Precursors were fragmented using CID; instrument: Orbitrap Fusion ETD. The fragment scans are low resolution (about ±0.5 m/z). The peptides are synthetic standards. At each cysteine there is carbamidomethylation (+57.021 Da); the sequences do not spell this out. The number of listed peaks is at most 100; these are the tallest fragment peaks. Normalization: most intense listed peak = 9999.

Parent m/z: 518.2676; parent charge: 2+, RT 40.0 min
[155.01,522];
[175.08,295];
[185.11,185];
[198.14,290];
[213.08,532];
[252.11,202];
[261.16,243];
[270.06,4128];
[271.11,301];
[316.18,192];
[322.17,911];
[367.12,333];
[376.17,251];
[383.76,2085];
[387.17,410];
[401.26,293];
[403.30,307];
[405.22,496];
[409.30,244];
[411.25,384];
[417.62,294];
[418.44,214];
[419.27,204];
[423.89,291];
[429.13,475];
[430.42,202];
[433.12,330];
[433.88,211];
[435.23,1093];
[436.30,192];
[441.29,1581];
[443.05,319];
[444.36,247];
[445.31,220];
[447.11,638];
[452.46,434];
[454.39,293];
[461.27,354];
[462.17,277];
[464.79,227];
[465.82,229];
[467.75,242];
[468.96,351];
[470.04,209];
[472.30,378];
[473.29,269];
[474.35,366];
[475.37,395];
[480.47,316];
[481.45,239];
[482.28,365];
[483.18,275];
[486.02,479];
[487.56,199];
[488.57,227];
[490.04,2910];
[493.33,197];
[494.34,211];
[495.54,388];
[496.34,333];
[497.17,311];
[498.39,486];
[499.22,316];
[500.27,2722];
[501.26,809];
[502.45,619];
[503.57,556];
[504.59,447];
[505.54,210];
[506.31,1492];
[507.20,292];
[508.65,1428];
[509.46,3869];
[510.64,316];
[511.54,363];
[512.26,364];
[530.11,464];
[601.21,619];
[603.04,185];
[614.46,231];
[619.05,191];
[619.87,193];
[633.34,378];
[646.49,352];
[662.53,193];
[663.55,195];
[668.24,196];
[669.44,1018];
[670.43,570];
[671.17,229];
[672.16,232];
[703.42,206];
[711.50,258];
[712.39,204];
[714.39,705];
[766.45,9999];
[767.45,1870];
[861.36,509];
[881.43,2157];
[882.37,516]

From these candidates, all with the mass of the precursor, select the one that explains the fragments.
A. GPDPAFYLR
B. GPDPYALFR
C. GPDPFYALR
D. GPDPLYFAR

(B)
Matched b and y ions per candidate: 11 for A, 17 for B, 12 for C and 12 for D.

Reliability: 99%
Fragment matches: 175.08 is y_1, 322.17 is y_2, 435.23 is y_3, 506.31 is y_4, 669.44 is y_5, 766.45 is y_6, 383.76 is y_6++, 881.43 is y_7, 441.29 is y_7++, 490.04 is y_8++, 155.01 is b_2, 270.06 is b_3, 367.12 is b_4, 530.11 is b_5, 601.21 is b_6, 714.39 is b_7, 861.36 is b_8, 252.11 is b_3-H2O, 512.26 is b_5-H2O, 509.46 is precursor-H2O++, 436.30 is y_3 M+1, 507.20 is y_4 M+1, 670.43 is y_5 M+1, 767.45 is y_6 M+1, 882.37 is y_7 M+1